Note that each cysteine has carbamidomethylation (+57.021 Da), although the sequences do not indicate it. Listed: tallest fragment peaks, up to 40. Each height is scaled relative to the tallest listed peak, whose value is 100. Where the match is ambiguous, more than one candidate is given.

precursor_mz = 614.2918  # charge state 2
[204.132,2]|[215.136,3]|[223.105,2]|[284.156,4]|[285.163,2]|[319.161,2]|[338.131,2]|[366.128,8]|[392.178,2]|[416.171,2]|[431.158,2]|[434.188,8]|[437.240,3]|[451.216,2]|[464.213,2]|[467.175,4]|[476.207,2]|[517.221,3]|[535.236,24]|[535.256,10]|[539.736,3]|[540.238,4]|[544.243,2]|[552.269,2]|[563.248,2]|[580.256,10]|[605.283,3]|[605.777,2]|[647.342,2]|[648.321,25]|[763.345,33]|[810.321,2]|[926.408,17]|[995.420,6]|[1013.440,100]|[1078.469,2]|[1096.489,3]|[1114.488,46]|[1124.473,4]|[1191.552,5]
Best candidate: ITSYDITDDGK
Confidence: 0.99
Elemental formula: C52H82N12O22; Observed mass: 1226.569 Da; Residues the ladder does not order: G10-K11
Peak assignments:
- y(2), 204.132
- y(3), 319.161
- y(4), 434.188
- y(5), 535.236
- y(6), 648.321
- y(7), 763.345
- y(8), 926.408
- y(9), 1013.440
- y(10), 1114.488
- b(2), 215.136
- b(5), 580.256
- y(4)-H2O, 416.171
- y(5)-H2O, 517.221
- y(9)-H2O, 995.420
- y(10)-H2O, 1096.489
- b(3)-H2O, 284.156
- a(5), 552.269
- precursor-H2O 2+, 605.283
- precursor-NH3 2+, 605.777
- internal SYD, 366.128
- internal YDI, 392.178
- internal TSYD, 467.175

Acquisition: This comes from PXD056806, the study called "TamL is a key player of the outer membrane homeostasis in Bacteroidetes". The sample comes from Flavobacterium johnsoniae. The sample: medium: CYE medium. enzyme=trypsin. The peptides were measured on timsTOF Pro.